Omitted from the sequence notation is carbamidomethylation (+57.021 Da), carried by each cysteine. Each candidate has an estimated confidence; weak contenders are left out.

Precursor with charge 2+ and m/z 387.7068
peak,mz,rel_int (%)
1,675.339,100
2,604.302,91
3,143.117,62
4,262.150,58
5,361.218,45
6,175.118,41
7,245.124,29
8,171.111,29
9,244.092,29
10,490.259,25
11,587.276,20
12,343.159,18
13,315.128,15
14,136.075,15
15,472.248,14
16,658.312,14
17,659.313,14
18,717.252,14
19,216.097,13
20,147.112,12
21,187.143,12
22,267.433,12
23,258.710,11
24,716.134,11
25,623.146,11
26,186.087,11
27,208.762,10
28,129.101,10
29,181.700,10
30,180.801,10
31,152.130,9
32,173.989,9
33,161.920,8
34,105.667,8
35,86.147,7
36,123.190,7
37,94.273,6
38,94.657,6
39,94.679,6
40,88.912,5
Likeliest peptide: VANEVSR
Match confidence: 99%
Calculated monoisotopic mass: 773.4032 Da | Precursor mass error: -5.3 ppm | Bond coverage: 6 of 6 | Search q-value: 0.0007 | Observed mass: 773.399 Da | Order not fixed by the main ion series: none
Explained peaks: 175.118 = y1 | 262.150 = y2 | 361.218 = y3 | 490.259 = y4 | 604.302 = y5 | 675.339 = y6 | 171.111 = b2 | 245.124 = y2-NH3 | 472.248 = y4-H2O | 587.276 = y5-NH3 | 658.312 = y6-NH3 | 143.117 = a2 | 186.087 = internal AN | 216.097 = internal NE-CO | 244.092 = internal NE | 315.128 = internal ANE | 343.159 = internal NEV

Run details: Cleaved with trypsin. For these measurements the instrument was Orbitrap Fusion Lumos and fragmentation was done by HCD.